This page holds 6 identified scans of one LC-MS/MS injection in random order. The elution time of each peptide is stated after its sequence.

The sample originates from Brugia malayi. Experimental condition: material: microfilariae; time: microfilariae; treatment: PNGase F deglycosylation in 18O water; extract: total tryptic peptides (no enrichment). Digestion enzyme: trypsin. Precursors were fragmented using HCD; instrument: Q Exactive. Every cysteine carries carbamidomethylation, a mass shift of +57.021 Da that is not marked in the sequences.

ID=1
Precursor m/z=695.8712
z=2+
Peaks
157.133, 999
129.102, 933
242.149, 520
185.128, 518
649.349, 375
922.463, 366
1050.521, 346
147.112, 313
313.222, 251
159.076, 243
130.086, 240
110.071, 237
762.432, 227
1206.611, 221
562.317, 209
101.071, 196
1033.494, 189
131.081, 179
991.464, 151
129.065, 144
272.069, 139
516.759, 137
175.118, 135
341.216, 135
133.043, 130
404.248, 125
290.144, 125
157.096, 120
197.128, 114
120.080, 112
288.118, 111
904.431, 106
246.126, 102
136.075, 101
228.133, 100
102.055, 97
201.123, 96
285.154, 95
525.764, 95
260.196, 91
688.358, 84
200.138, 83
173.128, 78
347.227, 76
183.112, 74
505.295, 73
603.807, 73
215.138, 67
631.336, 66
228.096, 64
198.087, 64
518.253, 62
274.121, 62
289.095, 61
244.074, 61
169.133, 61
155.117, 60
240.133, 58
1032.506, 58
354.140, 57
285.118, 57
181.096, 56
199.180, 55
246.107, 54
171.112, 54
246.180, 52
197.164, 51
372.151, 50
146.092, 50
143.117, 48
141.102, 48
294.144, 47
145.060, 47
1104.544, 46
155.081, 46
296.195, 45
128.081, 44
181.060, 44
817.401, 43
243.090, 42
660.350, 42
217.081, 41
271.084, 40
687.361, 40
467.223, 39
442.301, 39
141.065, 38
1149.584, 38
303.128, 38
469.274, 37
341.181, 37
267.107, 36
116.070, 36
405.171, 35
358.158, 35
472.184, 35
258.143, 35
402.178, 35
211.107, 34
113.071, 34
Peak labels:
ion	m/z
Q immonium	101.071
y1-H2O	129.102
y1-NH3	130.086
internal-GT-CO	131.081
C(cam) immonium	133.043
internal-GT-H2O	141.065
internal-IG-CO	143.117
internal-SG	145.060
y1	147.112
internal-GV	157.096
a2	157.133
internal-GT	159.076
internal-IG	171.112
internal-LS-CO	173.128
internal-LS-H2O	183.112
b2	185.128
internal-VQ-CO	200.138
internal-LS	201.123
internal-SGT-H2O	228.096
internal-VQ	228.133
internal-LSG-H2O	240.133
b3	242.149
internal-SGT	246.107
internal-CL-CO	246.126
internal-LSG	258.143
y2	260.196
internal-CL	274.121
internal-GVQ	285.154
internal-QC	289.095
internal-SGTG	303.128
a4	313.222
b4	341.216
y3	347.227
internal-QCL	402.178
y4	404.248
b5	469.274
y5	505.295
y10-H2O++	516.759
y10++	525.764
y6	562.317
y12++	603.807
y7-H2O	631.336
y7	649.349
y13++	660.350
prec-NH3++	687.361
y8	762.432
y9	922.463
y10-H2O	1032.506
y10-NH3	1033.494
y10	1050.521
y11	1149.584
y12	1206.611
Possible identities:
* AIGVQCLSGTGSLK (99%)
Retention time: 60.0 min

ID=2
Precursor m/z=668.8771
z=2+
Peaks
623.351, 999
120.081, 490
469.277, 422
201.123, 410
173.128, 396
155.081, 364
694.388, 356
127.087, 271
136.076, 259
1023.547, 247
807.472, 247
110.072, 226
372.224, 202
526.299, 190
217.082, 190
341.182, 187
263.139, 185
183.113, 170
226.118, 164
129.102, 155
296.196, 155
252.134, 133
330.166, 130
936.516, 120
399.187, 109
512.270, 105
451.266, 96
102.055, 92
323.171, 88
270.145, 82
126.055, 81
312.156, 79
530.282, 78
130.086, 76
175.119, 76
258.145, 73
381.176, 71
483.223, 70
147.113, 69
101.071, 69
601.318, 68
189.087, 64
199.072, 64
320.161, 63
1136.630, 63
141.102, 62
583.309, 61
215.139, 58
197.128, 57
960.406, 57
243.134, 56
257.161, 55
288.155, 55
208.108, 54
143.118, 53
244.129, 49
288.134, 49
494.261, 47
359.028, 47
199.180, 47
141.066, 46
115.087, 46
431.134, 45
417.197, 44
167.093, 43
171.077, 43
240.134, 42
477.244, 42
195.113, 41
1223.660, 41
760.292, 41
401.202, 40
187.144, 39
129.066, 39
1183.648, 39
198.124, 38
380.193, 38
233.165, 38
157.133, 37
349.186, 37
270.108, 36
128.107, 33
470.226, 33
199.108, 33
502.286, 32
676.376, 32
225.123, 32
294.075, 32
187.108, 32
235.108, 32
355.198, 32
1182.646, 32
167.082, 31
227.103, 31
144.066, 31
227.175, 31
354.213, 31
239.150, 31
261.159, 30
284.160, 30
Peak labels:
ion	m/z
Q immonium	101.071
E immonium	102.055
internal-PG-CO	127.087
y1-H2O	129.102
y1-NH3	130.086
y1	147.113
internal-PG	155.081
a2	173.128
b2-H2O	183.113
internal-SE-CO	189.087
internal-PP	195.113
internal-PQ-CO	198.124
internal-SE-H2O	199.072
b2	201.123
internal-EI-CO	215.139
internal-SE	217.082
internal-EI-H2O	225.123
internal-PQ	226.118
internal-EI	243.134
internal-PGP	252.134
y2-H2O	257.161
y2-NH3	258.145
internal-SLS-H2O	270.145
internal-SLS	288.155
b3-H2O	296.196
internal-LSE-H2O	312.156
internal-PPQ	323.171
internal-LSE	330.166
internal-PGPP	349.186
y3-H2O	354.213
y3-NH3	355.198
y3	372.224
internal-GPPQ	380.193
internal-SEIA	401.202
internal-SLSE	417.197
y4-H2O	451.266
y4	469.277
internal-PGPPQ	477.244
a5	502.286
y5	526.299
b5	530.282
y6	623.351
y7	694.388
y8	807.472
y9	936.516
y10	1023.547
y11	1136.630
y12	1223.660
Possible identities:
* ISLSEIAPGPPQK (99%)
Retention time: 66.3 min

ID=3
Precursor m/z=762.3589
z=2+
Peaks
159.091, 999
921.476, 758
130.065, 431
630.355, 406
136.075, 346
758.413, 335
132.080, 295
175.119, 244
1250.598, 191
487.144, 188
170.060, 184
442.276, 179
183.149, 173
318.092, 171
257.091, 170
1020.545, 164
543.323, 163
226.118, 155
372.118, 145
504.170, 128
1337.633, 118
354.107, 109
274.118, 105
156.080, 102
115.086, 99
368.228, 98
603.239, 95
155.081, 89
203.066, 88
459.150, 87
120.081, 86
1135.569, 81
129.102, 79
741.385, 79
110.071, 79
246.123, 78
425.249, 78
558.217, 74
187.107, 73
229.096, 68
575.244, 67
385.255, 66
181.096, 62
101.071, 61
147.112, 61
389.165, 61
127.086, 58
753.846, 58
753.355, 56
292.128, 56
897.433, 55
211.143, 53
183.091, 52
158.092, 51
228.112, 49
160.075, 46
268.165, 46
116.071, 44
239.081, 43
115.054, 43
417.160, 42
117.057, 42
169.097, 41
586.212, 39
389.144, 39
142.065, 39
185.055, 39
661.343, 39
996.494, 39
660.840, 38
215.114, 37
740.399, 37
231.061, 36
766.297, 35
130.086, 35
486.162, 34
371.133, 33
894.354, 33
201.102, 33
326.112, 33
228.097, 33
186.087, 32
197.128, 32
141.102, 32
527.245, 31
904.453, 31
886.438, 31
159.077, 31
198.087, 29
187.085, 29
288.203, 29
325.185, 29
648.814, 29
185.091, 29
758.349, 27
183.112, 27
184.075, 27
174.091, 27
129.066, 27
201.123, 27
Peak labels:
ion	m/z
Q immonium	101.071
internal-GP-CO	127.086
Y immonium	136.075
internal-GP	155.081
y1-NH3	158.092
internal-TG	159.077
W immonium	159.091
y1	175.119
internal-PI-CO	183.149
internal-SD-H2O	185.055
internal-SD	203.066
internal-PI	211.143
internal-DD	231.061
a2	246.123
internal-GPI	268.165
b2	274.118
y2	288.203
internal-YQ	292.128
internal-SDD	318.092
y3-NH3	368.228
b3-H2O	371.133
y3	385.255
b3	389.144
internal-SDDV	417.160
y4-NH3	425.249
y4	442.276
b4-H2O	486.162
b4	504.170
y5	543.323
a5	575.244
b5	603.239
y6	630.355
y7-H2O	740.399
y7-NH3	741.385
prec-H2O++	753.355
prec-NH3++	753.846
y7	758.413
b6	766.297
b7	894.354
y8-NH3	904.453
y8	921.476
y9	1020.545
y10	1135.569
y11	1250.598
y12	1337.633
Possible identities:
* WSDDVYQSTGPIR (99%)
Retention time: 62.7 min

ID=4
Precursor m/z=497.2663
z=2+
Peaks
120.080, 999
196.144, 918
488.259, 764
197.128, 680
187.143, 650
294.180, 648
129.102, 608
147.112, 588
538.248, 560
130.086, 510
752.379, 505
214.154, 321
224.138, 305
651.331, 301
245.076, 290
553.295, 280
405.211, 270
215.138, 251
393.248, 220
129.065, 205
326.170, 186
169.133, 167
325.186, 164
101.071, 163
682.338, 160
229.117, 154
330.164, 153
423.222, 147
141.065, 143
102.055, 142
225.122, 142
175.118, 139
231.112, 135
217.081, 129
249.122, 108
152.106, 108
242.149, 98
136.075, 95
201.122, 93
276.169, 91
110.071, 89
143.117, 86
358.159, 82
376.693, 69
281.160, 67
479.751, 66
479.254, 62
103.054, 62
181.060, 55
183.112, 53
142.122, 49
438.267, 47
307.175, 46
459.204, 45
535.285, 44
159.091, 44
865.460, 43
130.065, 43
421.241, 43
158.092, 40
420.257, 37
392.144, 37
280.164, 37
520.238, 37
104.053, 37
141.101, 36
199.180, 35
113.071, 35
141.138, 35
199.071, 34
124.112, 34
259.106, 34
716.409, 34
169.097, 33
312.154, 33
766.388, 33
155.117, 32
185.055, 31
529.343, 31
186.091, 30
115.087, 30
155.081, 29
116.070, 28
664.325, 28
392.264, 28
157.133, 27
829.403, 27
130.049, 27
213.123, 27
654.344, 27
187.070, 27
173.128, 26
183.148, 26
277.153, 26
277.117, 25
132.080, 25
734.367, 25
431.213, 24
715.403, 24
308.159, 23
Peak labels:
ion	m/z
a1	101.071
E immonium	102.055
F immonium	120.080
y1-H2O	129.102
y1-NH3	130.086
y1	147.112
internal-LT-CO	187.143
internal-LT-H2O	197.128
internal-LD-CO	201.122
a2	214.154
internal-LT	215.138
internal-DE-CO	217.081
b2-H2O	224.138
b2-NH3	225.122
internal-LD	229.117
b2	242.149
internal-DE	245.076
internal-EF-CO	249.122
internal-EF-H2O	259.106
y2-H2O	276.169
internal-EF	277.117
y2-NH3	277.153
y2	294.180
internal-TLD-H2O	312.154
b3-H2O	325.186
y5++	326.170
internal-TLD	330.164
internal-LDE	358.159
y6++	376.693
internal-DEF	392.144
y3-H2O	405.211
y3	423.222
b4-H2O	438.267
internal-TLDE	459.204
prec-H2O++	488.259
y4-H2O	520.238
y4	538.248
b5-H2O	553.295
y5	651.331
b6-H2O	682.338
y6-H2O	734.367
y6	752.379
b7-H2O	829.403
y7	865.460
Possible identities:
* QLTLDEFK (98%)
Retention time: 63.3 min

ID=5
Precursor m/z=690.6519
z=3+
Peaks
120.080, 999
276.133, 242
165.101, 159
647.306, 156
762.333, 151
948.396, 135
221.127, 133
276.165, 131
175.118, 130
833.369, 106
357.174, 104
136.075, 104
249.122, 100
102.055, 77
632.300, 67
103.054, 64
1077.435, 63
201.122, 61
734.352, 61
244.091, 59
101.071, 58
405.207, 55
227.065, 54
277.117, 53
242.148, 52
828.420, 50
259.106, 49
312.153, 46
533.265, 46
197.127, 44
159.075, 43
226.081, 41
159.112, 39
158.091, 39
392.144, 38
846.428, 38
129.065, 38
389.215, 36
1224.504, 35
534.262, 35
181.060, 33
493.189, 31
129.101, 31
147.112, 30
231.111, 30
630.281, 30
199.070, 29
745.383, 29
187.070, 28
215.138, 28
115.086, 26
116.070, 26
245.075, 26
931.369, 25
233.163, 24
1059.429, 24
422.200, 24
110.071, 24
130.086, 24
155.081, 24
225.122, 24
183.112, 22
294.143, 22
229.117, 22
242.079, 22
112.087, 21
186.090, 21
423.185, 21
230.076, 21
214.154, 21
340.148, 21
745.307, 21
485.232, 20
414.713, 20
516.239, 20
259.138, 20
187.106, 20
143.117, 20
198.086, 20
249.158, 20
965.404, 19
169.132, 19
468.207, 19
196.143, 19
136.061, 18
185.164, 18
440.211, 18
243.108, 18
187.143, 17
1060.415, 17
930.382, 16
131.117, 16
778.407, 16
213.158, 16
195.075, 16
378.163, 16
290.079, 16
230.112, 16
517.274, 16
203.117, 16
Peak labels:
ion	m/z
Q immonium	101.071
E immonium	102.055
R-NH3 immonium	112.087
F immonium	120.080
y1-NH3	158.091
internal-DA-CO	159.075
y1	175.118
internal-DA	187.070
internal-IT-CO	187.143
internal-IT-H2O	197.127
internal-DI-CO	201.122
internal-QI-CO	214.154
internal-IT	215.138
internal-TF-CO	221.127
internal-ED-H2O	227.065
internal-DI	229.117
internal-DN	230.076
internal-TF-H2O	231.111
internal-QI	242.148
internal-NQ	243.108
internal-QD	244.091
internal-ED	245.075
internal-TF	249.122
b2-NH3	259.106
y2-NH3	259.138
b2	276.133
y2	276.165
internal-FE	277.117
internal-IQD	357.174
internal-TFE	378.163
b3	389.215
internal-FED	392.144
y3	405.207
internal-QIQD	485.232
internal-TFED	493.189
y4-NH3	516.239
b4	517.274
y4	533.265
y5-NH3	630.281
b5	632.300
y5	647.306
y6-NH3	745.307
b6	745.383
y6	762.333
b7-H2O	828.420
y7	833.369
b7	846.428
y8-H2O	930.382
y8-NH3	931.369
y8	948.396
y9-H2O	1059.429
y9-NH3	1060.415
y9	1077.435
y10	1224.504
Possible identities:
* FQIQDITFEDADNQETR (99%)
Retention time: 86.3 min

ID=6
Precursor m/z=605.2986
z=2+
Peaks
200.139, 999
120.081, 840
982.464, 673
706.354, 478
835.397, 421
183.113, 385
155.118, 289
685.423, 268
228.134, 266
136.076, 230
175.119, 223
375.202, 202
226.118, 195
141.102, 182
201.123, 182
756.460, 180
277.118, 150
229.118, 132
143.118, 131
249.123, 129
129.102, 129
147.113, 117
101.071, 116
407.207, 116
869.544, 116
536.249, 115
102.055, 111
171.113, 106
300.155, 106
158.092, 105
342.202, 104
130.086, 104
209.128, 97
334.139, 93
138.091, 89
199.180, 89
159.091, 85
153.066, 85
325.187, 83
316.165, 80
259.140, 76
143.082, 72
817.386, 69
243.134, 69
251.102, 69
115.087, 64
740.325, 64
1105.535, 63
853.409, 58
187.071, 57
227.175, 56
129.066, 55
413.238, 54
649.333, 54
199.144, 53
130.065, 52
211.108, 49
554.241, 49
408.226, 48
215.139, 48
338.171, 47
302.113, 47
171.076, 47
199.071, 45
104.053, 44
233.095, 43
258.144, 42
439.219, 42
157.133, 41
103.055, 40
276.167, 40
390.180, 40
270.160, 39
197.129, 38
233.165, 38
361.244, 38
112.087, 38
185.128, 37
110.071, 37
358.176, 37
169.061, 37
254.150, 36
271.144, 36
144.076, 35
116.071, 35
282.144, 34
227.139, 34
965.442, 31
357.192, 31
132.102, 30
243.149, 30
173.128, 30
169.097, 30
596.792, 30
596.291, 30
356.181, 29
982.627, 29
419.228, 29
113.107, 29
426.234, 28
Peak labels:
ion	m/z
E immonium	102.055
M immonium	104.053
R-NH3 immonium	112.087
F immonium	120.081
internal-GL-CO	143.118
y1-NH3	158.092
internal-EG-H2O	169.061
internal-GL	171.113
y1	175.119
internal-EG	187.071
a2	200.139
b2-NH3	211.108
internal-LE-CO	215.139
b2	228.134
internal-MT	233.095
internal-LE	243.134
internal-FE-CO	249.123
y2-NH3	259.140
y2	276.167
internal-FE	277.118
internal-EGL-H2O	282.144
internal-EGL	300.155
y5-H2O++	316.165
internal-FEG	334.139
b3-H2O	357.192
b3-NH3	358.176
b3	375.202
y3-NH3	390.180
y3	407.207
y4	536.249
prec-H2O++	596.291
prec-NH3++	596.792
y5	649.333
y6	706.354
y7-H2O	817.386
y7	835.397
y8-NH3	965.442
y8	982.464
Possible identities:
* NLFEGLEMTR (99%)
Further peaks fit a co-eluting peptide: LDILAPQVTIK/2 at m/z 605.87, with y1 147.113, b2 229.118, b3 342.202, y3 361.244, y6 685.423, y7 756.460, y8 869.544, y9 982.627
Retention time: 80.6 min